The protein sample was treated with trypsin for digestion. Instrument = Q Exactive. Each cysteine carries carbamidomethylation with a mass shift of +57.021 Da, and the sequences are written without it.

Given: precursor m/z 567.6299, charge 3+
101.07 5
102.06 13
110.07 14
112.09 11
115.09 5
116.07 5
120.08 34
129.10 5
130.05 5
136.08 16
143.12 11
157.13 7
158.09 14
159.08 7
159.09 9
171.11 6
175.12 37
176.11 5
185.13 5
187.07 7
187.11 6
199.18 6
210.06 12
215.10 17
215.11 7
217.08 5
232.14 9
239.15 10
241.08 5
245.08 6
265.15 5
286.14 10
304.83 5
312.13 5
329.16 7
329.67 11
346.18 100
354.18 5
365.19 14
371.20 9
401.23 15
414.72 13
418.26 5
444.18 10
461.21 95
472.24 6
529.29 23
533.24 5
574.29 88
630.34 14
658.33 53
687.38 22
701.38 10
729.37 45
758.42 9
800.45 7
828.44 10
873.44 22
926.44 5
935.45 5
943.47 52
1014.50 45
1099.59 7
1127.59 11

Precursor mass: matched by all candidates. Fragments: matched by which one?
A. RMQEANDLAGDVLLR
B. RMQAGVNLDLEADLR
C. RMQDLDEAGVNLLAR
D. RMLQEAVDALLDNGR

D
How many b and y ions match? 1 for A, 1 for B, 2 for C and 21 for D.

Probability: 0.99
Annotation: 346.18 -> y3+; 461.21 -> y4+; 574.29 -> y5+; 658.33 -> b5+; 943.47 -> b8+; 1014.50 -> b9+; 729.37 -> b6+; 175.12 -> y1+; 529.29 -> b4+; 687.38 -> y6+; 873.44 -> y8+; 215.10 -> int VD; 401.23 -> b3+; 365.19 -> b6++; 158.09 -> y1-NH3+; 630.34 -> a5+; 414.72 -> b7++; 102.06 -> Imm-E; 1127.59 -> b10+; 143.12 -> int AV-CO; 329.67 -> b5++; 112.09 -> Imm-R-NH3; 701.38 -> a6+; 444.18 -> y4-NH3+; 828.44 -> b7+; 286.14 -> int AVD; 758.42 -> y7+; 232.14 -> y2+; 1099.59 -> a10+; 157.13 -> int AL-CO; 215.11 -> y2-NH3+; 800.45 -> a7+; 329.16 -> y3-NH3+; 187.07 -> int DA; 159.08 -> int DA-CO; 472.24 -> b8++; 171.11 -> int AV; 187.11 -> int VD-CO; 265.15 -> b4++; 101.07 -> Imm-Q; 185.13 -> int AL; 926.44 -> b8-NH3+